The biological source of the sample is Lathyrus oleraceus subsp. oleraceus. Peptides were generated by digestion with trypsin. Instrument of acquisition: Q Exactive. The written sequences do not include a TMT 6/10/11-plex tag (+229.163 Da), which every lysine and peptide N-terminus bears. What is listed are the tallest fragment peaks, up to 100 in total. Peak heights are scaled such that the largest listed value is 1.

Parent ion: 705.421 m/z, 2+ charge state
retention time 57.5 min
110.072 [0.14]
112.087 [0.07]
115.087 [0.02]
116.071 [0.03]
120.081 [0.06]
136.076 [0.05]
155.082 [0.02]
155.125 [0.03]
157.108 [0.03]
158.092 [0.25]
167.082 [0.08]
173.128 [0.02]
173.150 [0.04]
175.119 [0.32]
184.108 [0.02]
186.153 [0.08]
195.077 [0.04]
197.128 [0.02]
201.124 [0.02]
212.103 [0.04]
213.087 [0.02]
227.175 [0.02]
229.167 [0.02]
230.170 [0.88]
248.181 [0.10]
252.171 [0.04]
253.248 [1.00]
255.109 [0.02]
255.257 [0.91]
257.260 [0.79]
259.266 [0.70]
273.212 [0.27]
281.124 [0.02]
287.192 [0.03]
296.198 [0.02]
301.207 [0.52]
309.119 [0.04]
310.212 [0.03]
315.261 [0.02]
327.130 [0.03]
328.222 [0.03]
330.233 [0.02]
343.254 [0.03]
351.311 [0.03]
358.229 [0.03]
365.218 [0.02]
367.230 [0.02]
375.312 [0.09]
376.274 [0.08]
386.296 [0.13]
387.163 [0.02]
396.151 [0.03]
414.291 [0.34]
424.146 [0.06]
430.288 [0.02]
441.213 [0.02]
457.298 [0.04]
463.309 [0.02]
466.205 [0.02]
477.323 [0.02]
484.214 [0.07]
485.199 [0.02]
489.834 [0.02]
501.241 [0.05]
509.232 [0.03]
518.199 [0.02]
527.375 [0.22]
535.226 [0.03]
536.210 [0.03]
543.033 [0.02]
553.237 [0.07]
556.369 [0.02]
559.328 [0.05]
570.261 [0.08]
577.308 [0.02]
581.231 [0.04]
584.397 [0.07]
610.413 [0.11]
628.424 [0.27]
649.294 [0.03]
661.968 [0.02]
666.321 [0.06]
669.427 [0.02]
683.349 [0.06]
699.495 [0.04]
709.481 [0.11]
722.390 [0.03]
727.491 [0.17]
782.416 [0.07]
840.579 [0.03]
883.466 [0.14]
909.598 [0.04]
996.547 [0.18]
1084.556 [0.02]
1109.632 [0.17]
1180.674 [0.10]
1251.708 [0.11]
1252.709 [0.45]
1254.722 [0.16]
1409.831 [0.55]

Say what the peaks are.
imm(R-NH3) at 112.09, y1-H2O at 157.11, y1-NH3 at 158.09, y1 at 175.12, intact tag at 230.17, a1 at 273.21, internal S[-18.0106]PN at 281.12, b1 at 301.21, internal ILT-H2O at 310.21, internal PND at 327.13, internal ILT at 328.22, a2 at 386.30, y3-NH3 at 387.16, internal S[-18.0106]PND at 396.15, b2 at 414.29, y4-NH3 at 484.21, y4 at 501.24, b3 at 527.38, y5-NH3 at 553.24, y5 at 570.26, b4-H2O at 610.41, b4 at 628.42, y6-NH3 at 666.32, y6 at 683.35, a5 at 699.50, b5-H2O at 709.48, b5 at 727.49, y7 at 782.42, b6 at 840.58, y8 at 883.47, b7 at 909.60, y9 at 996.55, y10 at 1109.63, precursor at 1409.83

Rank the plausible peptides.
AILTVLS[-18.0106]PNDR, fairly high, 90%

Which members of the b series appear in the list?
b1, b2, b3, b4, b5, b6 and b7.

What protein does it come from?
Convicilin (CVCA, P13915, Pisum sativum), residues 223 to 233; the same sequence is also encoded elsewhere (other genes: 5).

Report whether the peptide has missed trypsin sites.
No missed cleavages.